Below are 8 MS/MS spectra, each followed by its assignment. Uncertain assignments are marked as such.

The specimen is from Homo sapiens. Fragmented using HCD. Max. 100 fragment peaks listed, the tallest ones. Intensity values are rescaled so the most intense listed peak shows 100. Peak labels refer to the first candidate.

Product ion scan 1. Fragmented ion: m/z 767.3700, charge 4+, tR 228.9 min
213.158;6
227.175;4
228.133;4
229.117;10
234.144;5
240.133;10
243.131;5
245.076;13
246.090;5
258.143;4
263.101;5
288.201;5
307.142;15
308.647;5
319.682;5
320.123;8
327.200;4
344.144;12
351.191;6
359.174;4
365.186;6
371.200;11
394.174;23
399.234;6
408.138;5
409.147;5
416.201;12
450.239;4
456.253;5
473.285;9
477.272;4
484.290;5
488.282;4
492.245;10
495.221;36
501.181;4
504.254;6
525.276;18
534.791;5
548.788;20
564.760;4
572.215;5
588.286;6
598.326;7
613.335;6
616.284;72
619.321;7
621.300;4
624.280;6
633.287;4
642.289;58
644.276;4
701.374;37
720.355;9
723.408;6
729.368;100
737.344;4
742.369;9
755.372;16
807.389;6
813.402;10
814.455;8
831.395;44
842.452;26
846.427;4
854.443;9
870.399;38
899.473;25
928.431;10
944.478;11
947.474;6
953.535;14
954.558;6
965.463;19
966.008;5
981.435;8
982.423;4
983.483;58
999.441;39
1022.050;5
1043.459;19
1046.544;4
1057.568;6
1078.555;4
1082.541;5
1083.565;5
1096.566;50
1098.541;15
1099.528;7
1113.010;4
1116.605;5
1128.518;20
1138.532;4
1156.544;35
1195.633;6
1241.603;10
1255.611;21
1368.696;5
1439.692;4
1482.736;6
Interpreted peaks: 234.144 = y2 +SK, 371.200 = y3 +H, 484.290 = y4 +I, 613.335 = y5 +E, 742.369 = y6 +E, 813.402 = y7 +A, 928.431 = y8 +D, 1043.459 = y9 +D, 1156.544 = y10 +L, 1255.611 = y11 +V, 1368.696 = y12 +L, 1482.736 = y13 +N, 807.389 = y14 2+ +M, 1113.010 = y19 2+, 399.234 = b3 +RIE, 456.253 = b4 +G, 616.284 = b5 +C(cam), 308.647 = b5 2+, 729.368 = b6 +I, 365.186 = b6 2+, 842.452 = b7 +I, 899.473 = b8 +G, 450.239 = b8 2+, 1046.544 = b9 +F, 1138.532 = y10-H2O, 588.286 = a5, 701.374 = a6, 814.455 = a7, 320.123 = internal GFD, 327.200 = internal NLV, 344.144 = internal LDD, 359.174 = internal MNL, 408.138 = internal DEY
What it could be:
  RIEGC(cam)IIGFDEYMNLVLDDAEEIHSK (0.99)

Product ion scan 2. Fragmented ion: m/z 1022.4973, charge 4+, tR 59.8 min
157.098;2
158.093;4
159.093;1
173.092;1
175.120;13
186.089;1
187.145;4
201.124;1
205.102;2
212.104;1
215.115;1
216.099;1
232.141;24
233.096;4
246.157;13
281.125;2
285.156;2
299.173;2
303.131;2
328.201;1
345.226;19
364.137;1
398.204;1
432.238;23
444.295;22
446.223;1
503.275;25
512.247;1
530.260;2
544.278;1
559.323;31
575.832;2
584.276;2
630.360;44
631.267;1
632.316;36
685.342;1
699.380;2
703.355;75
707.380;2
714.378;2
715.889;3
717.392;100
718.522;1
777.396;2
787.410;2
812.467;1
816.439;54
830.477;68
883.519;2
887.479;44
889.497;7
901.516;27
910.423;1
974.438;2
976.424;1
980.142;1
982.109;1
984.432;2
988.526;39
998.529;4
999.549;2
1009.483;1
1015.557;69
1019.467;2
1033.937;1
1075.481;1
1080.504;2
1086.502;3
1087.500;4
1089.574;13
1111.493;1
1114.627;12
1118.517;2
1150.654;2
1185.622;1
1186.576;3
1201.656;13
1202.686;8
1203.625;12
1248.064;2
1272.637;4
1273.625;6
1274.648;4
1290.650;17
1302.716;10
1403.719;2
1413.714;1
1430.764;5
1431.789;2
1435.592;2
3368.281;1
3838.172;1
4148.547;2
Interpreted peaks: 175.120 = y1 +R, 232.141 = y2 +G, 345.226 = y3 +L, 444.295 = y4 +V, 559.323 = y5 +D, 630.360 = y6 +A, 717.392 = y7 +S, 830.477 = y8 +L, 901.516 = y9 +A, 1015.557 = y10 +N, 1114.627 = y11 +V, 1201.656 = y12 +S, 1302.716 = y13 +T, 1430.764 = y14 +Q, 715.889 = y14 2+, 1086.502 = b29 3+, 158.093 = y1-NH3, 215.115 = y2-NH3, 328.201 = y3-NH3, 699.380 = y7-H2O, 812.467 = y8-H2O, 998.529 = y10-NH3, 707.380 = y14-NH3 2+, 186.089 = internal NA, 201.124 = internal SI, 205.102 = internal TM-CO, 233.096 = internal TM, 285.156 = internal VNA, 299.173 = internal NAL
What it could be:
  (carb)-MFC(cam)AGRVPEEDLKRTMM(ox)AC(cam)GGSIQTSVNALSADVLGR (0.45)
  (carb)-MFC(cam)AGRVPEEDLKRTM(ox)MAC(cam)GGSIQTSVNALSADVLGR (0.40)
  (carb)-M(ox)FC(cam)AGRVPEEDLKRTMMAC(cam)GGSIQTSVNALSADVLGR (0.05)

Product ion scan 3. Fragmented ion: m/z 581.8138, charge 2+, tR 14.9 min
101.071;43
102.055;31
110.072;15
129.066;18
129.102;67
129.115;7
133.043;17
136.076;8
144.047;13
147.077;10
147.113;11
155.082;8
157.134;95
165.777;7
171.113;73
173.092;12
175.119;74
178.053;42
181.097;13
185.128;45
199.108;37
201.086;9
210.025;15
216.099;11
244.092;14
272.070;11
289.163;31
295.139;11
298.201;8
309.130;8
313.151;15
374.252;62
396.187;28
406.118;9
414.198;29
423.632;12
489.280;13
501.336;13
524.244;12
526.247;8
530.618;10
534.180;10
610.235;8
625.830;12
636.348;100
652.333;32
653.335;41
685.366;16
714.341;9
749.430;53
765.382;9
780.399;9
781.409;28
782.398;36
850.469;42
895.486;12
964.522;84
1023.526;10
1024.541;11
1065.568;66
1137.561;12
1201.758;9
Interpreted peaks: 175.119 = y1 +R, 374.252 = y3 +AK, 489.280 = y4 +D, 636.348 = y5 +F, 749.430 = y6 +I, 964.522 = y8 +NT, 1065.568 = y9 +T, 199.108 = b2 +PT, 313.151 = b3 +N, 414.198 = b4 +T, 181.097 = b2-H2O, 295.139 = b3-H2O, 396.187 = b4-H2O, 171.113 = a2, 216.099 = internal TN, 129.115 = imm(R)
What it could be:
  PTNTIFDAKR (0.99)

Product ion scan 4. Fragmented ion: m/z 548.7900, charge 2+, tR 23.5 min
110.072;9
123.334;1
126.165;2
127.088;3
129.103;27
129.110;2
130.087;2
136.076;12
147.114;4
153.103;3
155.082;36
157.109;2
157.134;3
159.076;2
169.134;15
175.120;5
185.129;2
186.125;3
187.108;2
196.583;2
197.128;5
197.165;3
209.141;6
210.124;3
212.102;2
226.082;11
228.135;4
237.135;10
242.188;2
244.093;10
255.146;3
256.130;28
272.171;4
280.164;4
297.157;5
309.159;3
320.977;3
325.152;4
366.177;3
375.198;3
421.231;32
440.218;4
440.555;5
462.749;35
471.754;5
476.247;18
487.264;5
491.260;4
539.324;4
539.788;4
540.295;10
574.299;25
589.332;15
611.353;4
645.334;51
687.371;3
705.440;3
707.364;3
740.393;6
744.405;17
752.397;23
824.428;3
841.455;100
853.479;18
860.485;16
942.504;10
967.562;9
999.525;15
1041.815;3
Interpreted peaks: 175.120 = y1 +R, 272.171 = y2 +P, 487.264 = y4 +SQ, 574.299 = y5 +S, 645.334 = y6 +A, 744.405 = y7 +V, 841.455 = y8 +P, 421.231 = y8 2+, 942.504 = y9 +T, 471.754 = y9 2+, 999.525 = y10 +G, 155.082 = b2 +PG, 256.130 = b3 +T, 157.109 = y1-H2O, 255.146 = y2-NH3, 824.428 = y8-NH3, 462.749 = y9-H2O 2+, 491.260 = y10-H2O 2+, 127.088 = a2, 228.135 = a3, 539.788 = parent-H2O 2+, 159.076 = internal GT, 169.134 = internal PV-CO, 197.128 = internal PV
What it could be:
  PGTPVASSQPR (0.99)

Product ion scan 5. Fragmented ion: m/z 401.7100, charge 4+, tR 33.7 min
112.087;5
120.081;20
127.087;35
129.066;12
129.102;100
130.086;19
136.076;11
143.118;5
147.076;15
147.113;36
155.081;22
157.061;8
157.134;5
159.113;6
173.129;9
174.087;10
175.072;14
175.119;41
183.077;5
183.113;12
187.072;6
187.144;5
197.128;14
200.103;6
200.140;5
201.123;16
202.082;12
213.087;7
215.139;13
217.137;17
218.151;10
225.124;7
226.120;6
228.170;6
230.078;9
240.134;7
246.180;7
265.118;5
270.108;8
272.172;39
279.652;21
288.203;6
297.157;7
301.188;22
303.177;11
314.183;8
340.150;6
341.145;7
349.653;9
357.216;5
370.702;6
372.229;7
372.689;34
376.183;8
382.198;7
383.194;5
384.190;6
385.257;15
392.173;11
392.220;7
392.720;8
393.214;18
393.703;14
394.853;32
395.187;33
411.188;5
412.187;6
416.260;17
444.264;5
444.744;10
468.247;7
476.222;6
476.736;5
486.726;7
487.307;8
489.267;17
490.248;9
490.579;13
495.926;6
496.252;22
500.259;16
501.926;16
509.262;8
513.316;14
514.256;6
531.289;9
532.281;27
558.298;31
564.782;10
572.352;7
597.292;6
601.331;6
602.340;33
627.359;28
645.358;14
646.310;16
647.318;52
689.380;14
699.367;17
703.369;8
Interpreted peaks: 147.113 = y1 +K, 218.151 = y2 +A, 532.281 = y6, 645.358 = y7 +L, 444.744 = y9 2+ +DK, 509.262 = y10 2+ +E, 228.170 = b2 +VK, 357.216 = b3 +E, 129.102 = y1-H2O, 130.086 = y1-NH3, 200.140 = y2-H2O, 201.123 = y2-NH3, 514.256 = y6-H2O, 500.259 = y10-H2O 2+, 564.782 = y11-H2O 2+
What it could be:
  VKETQ(deam)EDKLEGGAAK (0.85)

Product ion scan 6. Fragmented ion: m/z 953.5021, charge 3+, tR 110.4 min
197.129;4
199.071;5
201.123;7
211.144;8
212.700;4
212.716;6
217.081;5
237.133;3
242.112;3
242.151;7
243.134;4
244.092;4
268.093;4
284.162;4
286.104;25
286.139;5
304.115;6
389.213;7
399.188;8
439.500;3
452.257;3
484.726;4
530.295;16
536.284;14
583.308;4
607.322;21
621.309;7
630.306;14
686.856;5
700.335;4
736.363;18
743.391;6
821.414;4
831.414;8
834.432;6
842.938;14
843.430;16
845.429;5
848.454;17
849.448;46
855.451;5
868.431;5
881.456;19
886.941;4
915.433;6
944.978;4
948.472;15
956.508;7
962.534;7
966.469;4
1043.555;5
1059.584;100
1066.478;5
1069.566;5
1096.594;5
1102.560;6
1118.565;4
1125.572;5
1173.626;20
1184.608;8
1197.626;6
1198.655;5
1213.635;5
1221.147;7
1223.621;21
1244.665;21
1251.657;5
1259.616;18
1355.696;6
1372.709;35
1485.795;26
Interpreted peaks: 389.213 = y4, 536.284 = y5 +F, 607.322 = y6 +A, 736.363 = y7 +E, 849.448 = y8 +L, 962.534 = y9 +L, 1059.584 = y10 +P, 1173.626 = y11 +N, 1244.665 = y12 +A, 530.295 = b5, 843.430 = b16 2+, 201.123 = y2-NH3, 834.432 = b16-H2O 2+, 211.144 = internal PL, 242.151 = internal IQ, 243.134 = internal LE, 244.092 = internal DQ
What it could be:
  (carb)-TSGKIQGTLEDQIISANPLLEAFGNAK (0.90)

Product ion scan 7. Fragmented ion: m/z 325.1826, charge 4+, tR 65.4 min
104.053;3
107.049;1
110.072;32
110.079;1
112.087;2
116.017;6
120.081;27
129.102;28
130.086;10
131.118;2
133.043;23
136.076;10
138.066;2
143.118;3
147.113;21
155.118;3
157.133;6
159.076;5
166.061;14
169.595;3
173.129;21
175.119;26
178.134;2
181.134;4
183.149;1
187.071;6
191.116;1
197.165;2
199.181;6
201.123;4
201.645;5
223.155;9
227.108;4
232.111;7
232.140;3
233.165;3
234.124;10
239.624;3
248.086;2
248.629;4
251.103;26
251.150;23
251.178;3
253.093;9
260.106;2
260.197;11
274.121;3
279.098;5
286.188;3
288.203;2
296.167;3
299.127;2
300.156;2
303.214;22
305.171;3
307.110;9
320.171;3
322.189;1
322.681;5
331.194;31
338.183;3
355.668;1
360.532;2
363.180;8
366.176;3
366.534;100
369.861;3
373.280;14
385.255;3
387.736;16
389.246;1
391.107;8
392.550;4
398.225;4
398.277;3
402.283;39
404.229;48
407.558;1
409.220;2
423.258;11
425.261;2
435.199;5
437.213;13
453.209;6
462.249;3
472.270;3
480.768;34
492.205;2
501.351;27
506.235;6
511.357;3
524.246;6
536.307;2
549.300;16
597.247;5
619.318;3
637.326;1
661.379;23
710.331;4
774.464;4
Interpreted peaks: 175.119 = y1 +R, 303.214 = y2 +K, 402.283 = y3 +V, 201.645 = y3 2+, 501.351 = y4 +V, 251.178 = y4 2+, 661.379 = y5 +C(cam), 331.194 = y5 2+, 774.464 = y6 +L, 387.736 = y6 2+, 423.258 = y7 2+ +A, 480.768 = y8 2+ +D, 549.300 = y9 2+ +H, 366.534 = y9 3+, 404.229 = y10 3+ +L, 201.123 = b2 +SL, 338.183 = b3 +H, 169.595 = b3 2+, 453.209 = b4 +D, 227.108 = b4 2+, 524.246 = b5 +A, 637.326 = b6 +L, 286.188 = y2-NH3, 385.255 = y3-NH3, 322.681 = y5-NH3 2+, 320.171 = b3-H2O, 435.199 = b4-H2O, 506.235 = b5-H2O, 619.318 = b6-H2O, 173.129 = a2, 159.076 = internal DA-CO, 187.071 = internal DA, 223.155 = internal LH-CO, 232.111 = internal C(cam)V-CO, 251.150 = internal LH, 253.093 = internal HD, 260.106 = internal C(cam)V, 274.121 = internal LC(cam), 300.156 = internal DAL, 366.176 = internal LHD, 437.213 = internal LHDA, 110.072 = imm(H), 112.087 = imm(R-NH3), 133.043 = imm(C(cam))
What it could be:
  SLHDALC(cam)VVKR (0.99)

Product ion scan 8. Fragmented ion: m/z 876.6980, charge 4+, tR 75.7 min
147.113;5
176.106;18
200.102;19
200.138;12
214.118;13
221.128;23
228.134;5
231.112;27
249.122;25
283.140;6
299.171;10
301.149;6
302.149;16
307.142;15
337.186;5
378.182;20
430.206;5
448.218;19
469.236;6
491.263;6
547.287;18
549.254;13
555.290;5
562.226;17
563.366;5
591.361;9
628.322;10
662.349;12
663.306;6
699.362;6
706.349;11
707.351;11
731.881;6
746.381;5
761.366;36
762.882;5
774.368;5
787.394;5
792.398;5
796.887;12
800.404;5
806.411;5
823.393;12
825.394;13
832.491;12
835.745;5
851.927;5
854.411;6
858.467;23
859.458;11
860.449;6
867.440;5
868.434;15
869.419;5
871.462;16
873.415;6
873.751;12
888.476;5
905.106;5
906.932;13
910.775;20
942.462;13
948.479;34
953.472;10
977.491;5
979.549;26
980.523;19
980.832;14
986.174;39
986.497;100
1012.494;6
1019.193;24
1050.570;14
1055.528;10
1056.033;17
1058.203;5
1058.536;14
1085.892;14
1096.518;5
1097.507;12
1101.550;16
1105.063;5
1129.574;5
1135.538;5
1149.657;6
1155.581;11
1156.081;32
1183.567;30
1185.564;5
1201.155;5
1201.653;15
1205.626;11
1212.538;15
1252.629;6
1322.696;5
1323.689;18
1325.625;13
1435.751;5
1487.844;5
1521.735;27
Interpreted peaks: 147.113 = y1 +K, 307.142 = y2 +C(cam), 378.182 = y3 +A, 491.263 = y4 +I, 628.322 = y5 +H, 699.362 = y6 +A, 800.404 = y7 +T, 469.236 = y8 2+ +H, 1097.507 = y9 +C(cam), 549.254 = y9 2+, 1212.538 = y10 +D, 1325.625 = y11 +L, 663.306 = y11 2+, 1521.735 = y13 +PV, 761.366 = y13 2+, 796.887 = y14 2+ +A, 906.932 = y16 2+ +GY, 942.462 = y17 2+ +A, 1183.567 = y22 2+, 910.775 = y25 3+ +LNH, 948.479 = y26 3+ +I, 986.174 = y27 3+ +I, 1019.193 = y28 3+ +V, 249.122 = b2 +FT, 448.218 = b4 +AQ, 547.287 = b5 +V, 869.419 = y15-H2O 2+, 231.112 = b2-H2O, 302.149 = b3-H2O, 430.206 = b4-H2O, 221.128 = a2, 200.102 = internal AQ, 200.138 = internal QV-CO, 228.134 = internal QV, 283.140 = internal PGQ, 299.171 = internal AQV, 301.149 = internal TAQ
What it could be:
  FTAQVIILNHPGQISAGYAPVLDC(cam)HTAHIAC(cam)K picked at isotope +1 (0.85)